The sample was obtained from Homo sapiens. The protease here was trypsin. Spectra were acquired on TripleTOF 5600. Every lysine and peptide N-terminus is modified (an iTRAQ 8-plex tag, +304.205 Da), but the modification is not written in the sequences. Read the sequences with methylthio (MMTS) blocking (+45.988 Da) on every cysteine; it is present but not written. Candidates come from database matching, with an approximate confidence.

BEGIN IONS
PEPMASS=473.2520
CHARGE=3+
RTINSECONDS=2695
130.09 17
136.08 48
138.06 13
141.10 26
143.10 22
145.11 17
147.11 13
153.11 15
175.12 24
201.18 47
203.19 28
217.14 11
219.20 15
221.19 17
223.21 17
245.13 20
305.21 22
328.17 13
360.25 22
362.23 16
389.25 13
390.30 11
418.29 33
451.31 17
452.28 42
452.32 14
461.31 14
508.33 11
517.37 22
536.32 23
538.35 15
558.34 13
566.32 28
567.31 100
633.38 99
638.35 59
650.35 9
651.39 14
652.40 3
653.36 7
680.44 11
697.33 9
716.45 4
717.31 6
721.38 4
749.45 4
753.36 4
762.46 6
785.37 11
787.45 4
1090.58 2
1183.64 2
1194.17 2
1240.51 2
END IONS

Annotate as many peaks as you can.
* 175.12 = y1
* 305.21 = tag ion
* 389.25 = y3
* 452.28 = b1
* 536.32 = y4
* 567.31 = b2
* 633.38 = y5
* 638.35 = b3
* 721.38 = b4-CH4SO
* 785.37 = b4

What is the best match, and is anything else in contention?
FDAM(ox)PFTLR
Match probability: 0.99

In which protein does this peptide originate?
Proliferation-associated protein 2G4 (PA2G4, Q9UQ80), residues 273 to 281.

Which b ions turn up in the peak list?
b1, b2, b3 and b4.